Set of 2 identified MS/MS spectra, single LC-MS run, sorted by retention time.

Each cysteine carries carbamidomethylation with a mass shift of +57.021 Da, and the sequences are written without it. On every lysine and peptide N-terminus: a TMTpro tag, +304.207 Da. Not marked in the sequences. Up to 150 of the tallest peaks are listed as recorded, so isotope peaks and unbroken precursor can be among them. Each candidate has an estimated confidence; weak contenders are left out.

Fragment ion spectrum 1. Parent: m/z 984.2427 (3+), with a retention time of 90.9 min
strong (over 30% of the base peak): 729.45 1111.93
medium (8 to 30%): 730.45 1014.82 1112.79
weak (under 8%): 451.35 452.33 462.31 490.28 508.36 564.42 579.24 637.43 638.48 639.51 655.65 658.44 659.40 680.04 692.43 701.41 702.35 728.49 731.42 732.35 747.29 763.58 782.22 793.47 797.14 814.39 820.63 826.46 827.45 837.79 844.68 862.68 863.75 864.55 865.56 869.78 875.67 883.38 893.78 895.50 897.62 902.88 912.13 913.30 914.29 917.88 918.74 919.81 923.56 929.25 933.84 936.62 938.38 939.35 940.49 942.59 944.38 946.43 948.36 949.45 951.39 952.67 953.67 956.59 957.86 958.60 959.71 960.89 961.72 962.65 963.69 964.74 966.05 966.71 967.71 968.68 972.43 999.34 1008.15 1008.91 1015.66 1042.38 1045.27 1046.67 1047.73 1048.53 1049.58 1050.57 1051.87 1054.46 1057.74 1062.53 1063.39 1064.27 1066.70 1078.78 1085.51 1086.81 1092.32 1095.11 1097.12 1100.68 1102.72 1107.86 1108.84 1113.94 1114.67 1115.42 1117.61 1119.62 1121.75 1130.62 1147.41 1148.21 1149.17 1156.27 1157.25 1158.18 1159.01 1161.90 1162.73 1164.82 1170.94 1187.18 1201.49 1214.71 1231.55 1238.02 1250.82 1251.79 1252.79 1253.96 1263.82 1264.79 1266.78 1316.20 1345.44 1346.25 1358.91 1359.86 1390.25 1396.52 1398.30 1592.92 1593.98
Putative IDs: {"GGAPAAPPPPPPPLAPPLIMENLK": "good, 90%"}
Calculated monoisotopic mass: 2949.7011 Da
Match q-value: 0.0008
Assignments:
1111.93  y18 2+
729.45  b6
1014.82  y16 2+
730.45  b6 M+1
1063.39  y17 2+
680.04  y9 2+
1358.91  y9
658.44  b5
1147.41  y19 2+
1359.86  y9 M+1
659.40  b5 M+1

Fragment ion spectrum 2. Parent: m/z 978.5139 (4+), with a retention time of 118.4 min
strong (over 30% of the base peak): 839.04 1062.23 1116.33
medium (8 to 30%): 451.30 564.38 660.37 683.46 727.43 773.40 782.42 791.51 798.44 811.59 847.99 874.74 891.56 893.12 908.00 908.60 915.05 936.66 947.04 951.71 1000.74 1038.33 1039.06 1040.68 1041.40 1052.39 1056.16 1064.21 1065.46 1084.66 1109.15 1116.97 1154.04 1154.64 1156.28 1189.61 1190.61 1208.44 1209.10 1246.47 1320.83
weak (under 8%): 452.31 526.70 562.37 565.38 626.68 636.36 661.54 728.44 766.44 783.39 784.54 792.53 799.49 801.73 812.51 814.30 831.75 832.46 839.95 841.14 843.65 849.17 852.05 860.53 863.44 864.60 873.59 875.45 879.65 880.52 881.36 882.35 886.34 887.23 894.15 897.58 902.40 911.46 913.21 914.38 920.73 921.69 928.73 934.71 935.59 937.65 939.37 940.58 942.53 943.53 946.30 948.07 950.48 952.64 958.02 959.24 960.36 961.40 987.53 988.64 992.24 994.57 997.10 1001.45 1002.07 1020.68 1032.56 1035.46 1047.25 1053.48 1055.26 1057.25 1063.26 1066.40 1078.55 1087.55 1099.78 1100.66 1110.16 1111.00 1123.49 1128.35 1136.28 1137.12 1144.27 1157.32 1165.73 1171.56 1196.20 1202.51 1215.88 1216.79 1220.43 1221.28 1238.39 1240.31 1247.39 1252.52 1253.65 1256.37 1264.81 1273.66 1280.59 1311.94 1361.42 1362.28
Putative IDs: {"TAFDEAIAELDTLSEESYKDSTLIMQLLR": "good, 90%"}
Calculated monoisotopic mass: 3910.0418 Da
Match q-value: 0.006
Assignments:
1109.15  y16 2+
811.59  y11 2+ or y18 3+
893.12  y12 2+
1189.61  y10
936.66  y13 2+
1065.46  y15 2+
891.56  b14 2+
660.37  y5
1052.39  b7 or y25-H2O 3+
1064.21  b17 2+
1190.61  y10 M+1
947.04  b15-H2O 2+
773.40  y6
987.53  y8
661.54  y5 M+1
988.64  y8 M+1

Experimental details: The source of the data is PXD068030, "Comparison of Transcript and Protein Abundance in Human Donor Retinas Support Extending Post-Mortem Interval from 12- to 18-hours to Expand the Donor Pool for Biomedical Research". Taxon: Homo sapiens. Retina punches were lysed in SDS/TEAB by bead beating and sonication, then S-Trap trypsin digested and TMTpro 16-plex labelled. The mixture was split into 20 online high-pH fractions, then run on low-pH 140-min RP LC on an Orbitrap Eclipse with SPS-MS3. The sample: material: retina (macular punch inferior to fovea); mixed in multiplex: post-mortem interval 12 h and 18 h, 7 donors; fraction: high pH fraction 30% acetonitrile. Protease used: trypsin. Precursors were fragmented using CID; instrument: Orbitrap Eclipse. Fragment masses are of low resolution, good to about 0.5 m/z.